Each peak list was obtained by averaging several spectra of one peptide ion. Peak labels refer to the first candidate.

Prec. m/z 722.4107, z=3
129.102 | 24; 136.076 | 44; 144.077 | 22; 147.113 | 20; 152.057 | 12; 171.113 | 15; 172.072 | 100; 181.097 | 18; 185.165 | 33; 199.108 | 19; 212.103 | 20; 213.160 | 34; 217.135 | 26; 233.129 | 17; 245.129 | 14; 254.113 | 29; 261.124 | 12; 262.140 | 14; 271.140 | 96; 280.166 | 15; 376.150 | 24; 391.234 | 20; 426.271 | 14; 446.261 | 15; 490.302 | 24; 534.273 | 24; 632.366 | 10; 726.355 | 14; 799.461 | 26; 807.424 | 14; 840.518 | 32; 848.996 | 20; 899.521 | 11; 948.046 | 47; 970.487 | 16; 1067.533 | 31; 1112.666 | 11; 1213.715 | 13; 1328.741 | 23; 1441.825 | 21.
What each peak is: y1+ 147.113 | y2+ 262.140 | y4+ 446.261 | y8+ 840.518 | y11+ 1112.666 | y12+ 1213.715 | y13+ 1328.741 | y14+ 1441.825 | y16++ 799.461 | y17++ 848.996 | y18++ 899.521 | y19++ 948.046 | y19+++ 632.366 | b2+ 172.072 | b3+ 271.140 | y1-H2O+ 129.102 | b3-NH3+ 254.113 | a2+ 144.077 | int VA 171.113 | int PT-H2O 181.097 | int VI-CO 185.165 | int PT 199.108 | int VI 213.160
Possible sequences:
1. NGVPTVGVIDTSGKPVVVALDK (very strong, 99%)
Matched intensity: 66%; Backbone bonds with an ion: 13 of 21; Order taken from the database: N1-G2, G7-V8, S12-K14, P15-V18, A19-L20

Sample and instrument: The analysed material came from Escherichia coli. The method of fragmentation was HCD.